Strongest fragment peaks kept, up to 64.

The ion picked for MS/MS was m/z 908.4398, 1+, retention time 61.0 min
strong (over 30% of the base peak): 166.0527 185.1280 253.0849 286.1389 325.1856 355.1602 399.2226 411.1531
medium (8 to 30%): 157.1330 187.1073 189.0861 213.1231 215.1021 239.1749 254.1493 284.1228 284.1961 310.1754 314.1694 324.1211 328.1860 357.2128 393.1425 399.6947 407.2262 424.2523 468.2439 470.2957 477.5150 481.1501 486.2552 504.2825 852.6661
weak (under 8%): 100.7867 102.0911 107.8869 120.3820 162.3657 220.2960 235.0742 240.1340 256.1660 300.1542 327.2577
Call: LAVDVSASM[Oxidation]
Conf.: 0.99
Modifications: oxidation on M9
Molecular formula: C37H65N9O15S
Precursor error: +0.5 ppm
Intensity explained: 58%
Bond coverage: 7 of 8
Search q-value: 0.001
Peaks accounted for:
157.1330	a2
166.0527	y1
185.1280	b2
187.1073	int(VS)
189.0861	y2-CH4SO
215.1021	int(VD)
235.0742	y2-H2O
253.0849	y2
284.1961	b3
286.1389	int(AVD)
314.1694	int(VDV)
324.1211	y3
393.1425	y4-H2O
399.2226	b4
411.1531	y4

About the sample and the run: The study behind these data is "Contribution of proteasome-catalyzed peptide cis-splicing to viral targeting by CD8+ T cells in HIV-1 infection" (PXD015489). Species: Homo sapiens. Sample details: strain: CD4.221 HLA-C*03:03 transfectant; material: B cell line cells; treatment: HIV-1 NL4-3 infection; extract: HLA class I-bound peptides (W6/32 immunoprecipitation). Note that the peptides were measured with no protease digestion. Which instrument? Orbitrap Fusion Lumos.